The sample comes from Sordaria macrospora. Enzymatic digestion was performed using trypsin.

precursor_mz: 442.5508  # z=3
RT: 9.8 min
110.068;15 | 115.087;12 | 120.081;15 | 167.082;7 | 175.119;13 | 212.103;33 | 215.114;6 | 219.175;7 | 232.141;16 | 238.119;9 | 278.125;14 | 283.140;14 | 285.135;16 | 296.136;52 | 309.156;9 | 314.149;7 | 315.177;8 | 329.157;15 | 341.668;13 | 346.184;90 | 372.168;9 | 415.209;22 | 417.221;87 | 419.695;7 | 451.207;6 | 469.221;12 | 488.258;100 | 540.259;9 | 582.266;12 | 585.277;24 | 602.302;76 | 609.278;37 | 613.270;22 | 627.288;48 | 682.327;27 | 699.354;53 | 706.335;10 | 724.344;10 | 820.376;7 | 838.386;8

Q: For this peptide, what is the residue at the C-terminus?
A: Arginine [R].

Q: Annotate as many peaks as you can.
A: [(175.119, "y1+ +R"), (232.141, "y2+ +G"), (346.184, "y3+ +N"), (417.221, "y4+ +A"), (488.258, "y5+ +A"), (602.302, "y6+ +N"), (699.354, "y7+ +P"), (296.136, "b3+ +ASH"), (540.259, "b5+ +FP"), (627.288, "b6+ +S"), (314.149, "b6++"), (724.344, "b7+ +P"), (838.386, "b8+ +N"), (419.695, "b8++"), (215.114, "y2-NH3+"), (329.157, "y3-NH3+"), (585.277, "y6-NH3+"), (682.327, "y7-NH3+"), (341.668, "y7-NH3++"), (278.125, "b3-H2O+"), (609.278, "b6-H2O+"), (706.335, "b7-H2O+"), (820.376, "b8-H2O+"), (212.103, "internal PN"), (283.140, "internal PNA"), (285.135, "internal HF"), (372.168, "internal SHF"), (469.221, "internal SHFP"), (120.081, "immonium F")]

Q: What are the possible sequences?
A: ASHFPSPNAANGR
Est. probability: 99%